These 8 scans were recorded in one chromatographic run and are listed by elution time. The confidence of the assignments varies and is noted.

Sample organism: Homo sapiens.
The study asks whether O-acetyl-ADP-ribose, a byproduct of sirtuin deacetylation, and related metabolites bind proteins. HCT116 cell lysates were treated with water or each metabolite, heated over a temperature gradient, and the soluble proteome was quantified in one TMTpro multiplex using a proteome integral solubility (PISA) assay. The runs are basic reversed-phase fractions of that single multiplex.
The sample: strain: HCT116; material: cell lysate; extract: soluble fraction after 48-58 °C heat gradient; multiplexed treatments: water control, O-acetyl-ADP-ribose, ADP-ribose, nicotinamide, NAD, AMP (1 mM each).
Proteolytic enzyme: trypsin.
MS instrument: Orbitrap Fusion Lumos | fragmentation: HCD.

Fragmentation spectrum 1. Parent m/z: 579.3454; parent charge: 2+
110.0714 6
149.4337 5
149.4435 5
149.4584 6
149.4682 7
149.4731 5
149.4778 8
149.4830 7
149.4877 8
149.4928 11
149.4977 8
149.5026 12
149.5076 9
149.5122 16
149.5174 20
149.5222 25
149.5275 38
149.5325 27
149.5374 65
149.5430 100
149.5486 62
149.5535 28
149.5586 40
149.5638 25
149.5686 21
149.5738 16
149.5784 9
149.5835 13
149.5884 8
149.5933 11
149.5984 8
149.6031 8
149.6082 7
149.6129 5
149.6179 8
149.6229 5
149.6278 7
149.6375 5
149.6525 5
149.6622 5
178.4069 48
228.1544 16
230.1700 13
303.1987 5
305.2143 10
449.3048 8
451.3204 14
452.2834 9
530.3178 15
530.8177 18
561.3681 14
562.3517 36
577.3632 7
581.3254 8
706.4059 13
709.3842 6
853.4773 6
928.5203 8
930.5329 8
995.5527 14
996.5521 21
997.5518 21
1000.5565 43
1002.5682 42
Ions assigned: -
ID: not identified

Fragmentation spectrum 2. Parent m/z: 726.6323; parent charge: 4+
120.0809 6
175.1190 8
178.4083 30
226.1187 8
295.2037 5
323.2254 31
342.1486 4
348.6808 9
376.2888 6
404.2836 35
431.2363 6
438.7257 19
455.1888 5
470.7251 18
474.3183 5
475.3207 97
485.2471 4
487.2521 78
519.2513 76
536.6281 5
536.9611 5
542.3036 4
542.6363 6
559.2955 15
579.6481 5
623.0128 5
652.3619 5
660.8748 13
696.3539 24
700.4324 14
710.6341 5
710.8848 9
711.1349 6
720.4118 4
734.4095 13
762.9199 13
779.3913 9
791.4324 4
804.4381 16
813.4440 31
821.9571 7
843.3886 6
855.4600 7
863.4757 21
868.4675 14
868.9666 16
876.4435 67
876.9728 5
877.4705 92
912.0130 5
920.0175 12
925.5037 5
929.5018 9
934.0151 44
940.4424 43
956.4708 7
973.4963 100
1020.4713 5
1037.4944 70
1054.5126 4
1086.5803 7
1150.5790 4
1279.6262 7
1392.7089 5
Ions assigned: -
ID: not identified

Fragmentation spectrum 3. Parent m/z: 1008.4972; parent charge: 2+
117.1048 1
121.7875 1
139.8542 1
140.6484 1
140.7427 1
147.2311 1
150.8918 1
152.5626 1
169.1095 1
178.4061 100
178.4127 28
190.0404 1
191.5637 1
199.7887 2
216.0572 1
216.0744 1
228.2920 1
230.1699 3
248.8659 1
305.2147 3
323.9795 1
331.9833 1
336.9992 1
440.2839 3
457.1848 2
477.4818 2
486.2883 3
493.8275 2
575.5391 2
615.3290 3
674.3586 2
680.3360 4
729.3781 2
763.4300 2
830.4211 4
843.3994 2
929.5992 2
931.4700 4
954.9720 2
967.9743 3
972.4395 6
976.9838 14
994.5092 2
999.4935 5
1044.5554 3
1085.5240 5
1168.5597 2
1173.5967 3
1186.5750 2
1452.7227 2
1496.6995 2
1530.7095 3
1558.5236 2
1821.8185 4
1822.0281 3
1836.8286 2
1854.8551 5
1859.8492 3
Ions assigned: -
ID: not identified

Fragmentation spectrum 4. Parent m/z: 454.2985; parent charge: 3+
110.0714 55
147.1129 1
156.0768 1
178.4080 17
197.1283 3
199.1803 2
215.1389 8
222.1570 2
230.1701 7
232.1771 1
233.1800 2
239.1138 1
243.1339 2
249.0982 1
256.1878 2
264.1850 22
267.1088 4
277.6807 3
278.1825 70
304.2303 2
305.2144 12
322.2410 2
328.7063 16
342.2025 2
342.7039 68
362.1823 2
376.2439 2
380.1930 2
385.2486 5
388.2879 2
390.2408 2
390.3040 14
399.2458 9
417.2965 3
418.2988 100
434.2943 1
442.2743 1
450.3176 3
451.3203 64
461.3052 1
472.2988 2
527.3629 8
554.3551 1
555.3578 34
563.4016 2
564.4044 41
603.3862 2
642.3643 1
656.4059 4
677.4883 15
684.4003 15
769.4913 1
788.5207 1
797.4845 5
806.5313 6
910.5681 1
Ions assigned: -
ID: unassigned

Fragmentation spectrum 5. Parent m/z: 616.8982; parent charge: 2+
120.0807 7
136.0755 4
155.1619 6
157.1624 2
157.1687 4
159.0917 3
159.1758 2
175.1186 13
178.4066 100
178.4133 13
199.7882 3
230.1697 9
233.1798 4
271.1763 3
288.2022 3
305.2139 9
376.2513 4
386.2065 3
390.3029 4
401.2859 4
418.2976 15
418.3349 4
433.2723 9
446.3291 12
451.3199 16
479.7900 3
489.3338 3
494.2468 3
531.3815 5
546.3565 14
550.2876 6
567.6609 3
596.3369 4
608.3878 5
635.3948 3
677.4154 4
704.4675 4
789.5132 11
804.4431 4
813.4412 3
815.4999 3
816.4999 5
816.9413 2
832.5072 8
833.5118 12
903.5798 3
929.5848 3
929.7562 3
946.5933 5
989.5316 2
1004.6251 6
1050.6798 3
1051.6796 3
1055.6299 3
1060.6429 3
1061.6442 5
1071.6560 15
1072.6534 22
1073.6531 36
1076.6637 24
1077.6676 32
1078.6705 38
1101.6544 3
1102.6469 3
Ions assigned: -
ID: no confident match

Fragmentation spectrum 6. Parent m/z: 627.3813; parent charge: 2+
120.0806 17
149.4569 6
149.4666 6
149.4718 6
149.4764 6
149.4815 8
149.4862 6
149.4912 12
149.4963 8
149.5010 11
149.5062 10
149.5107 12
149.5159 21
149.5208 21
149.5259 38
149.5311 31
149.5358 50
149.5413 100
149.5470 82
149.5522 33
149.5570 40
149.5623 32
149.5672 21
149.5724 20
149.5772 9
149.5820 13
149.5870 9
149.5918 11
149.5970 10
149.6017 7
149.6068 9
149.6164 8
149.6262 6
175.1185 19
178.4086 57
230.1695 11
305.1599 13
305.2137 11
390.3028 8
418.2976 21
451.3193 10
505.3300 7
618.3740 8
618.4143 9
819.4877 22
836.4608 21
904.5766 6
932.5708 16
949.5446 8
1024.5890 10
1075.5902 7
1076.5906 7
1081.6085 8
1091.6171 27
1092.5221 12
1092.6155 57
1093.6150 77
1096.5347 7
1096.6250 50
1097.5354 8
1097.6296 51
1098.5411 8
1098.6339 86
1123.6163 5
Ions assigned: 120.0806 [imm F], 175.1185 [y1], 305.1599 [y2-NH3], 305.2137 [cleaved tag], 390.3028 [a1], 418.2976 [b1], 505.3300 [b2], 618.3740 [p-H2O++], 836.4608 [y7], 904.5766 [a6], 932.5708 [b6]
ID: (tmtpro)-LSVTLNFR
Certainty: 50%

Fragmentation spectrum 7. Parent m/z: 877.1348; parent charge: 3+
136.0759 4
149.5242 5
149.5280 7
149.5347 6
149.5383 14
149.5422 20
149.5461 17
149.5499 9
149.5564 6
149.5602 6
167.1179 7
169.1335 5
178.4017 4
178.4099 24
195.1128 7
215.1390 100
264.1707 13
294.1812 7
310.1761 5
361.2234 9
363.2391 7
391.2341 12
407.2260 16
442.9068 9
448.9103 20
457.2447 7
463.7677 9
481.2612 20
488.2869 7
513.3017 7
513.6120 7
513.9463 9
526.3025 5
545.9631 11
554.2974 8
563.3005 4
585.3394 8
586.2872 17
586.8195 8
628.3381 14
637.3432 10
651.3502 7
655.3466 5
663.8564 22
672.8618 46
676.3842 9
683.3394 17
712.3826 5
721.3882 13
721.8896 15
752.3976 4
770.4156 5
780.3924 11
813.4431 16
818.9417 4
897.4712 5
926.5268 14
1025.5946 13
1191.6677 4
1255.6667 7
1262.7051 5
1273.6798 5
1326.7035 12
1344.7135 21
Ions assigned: -
ID: no reliable match

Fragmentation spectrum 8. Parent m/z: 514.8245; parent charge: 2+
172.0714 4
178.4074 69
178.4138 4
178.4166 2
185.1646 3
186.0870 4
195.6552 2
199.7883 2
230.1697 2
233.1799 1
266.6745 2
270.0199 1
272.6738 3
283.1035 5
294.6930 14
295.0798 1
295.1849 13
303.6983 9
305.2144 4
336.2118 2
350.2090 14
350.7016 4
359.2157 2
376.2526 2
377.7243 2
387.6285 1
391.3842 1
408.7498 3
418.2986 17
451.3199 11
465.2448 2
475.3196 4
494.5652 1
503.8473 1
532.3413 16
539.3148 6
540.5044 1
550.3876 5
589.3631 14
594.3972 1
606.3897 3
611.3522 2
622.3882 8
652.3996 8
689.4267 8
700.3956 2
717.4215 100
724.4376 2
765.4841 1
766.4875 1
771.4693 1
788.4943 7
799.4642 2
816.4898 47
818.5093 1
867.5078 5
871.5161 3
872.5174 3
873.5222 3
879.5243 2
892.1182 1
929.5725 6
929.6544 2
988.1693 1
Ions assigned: -
ID: unknown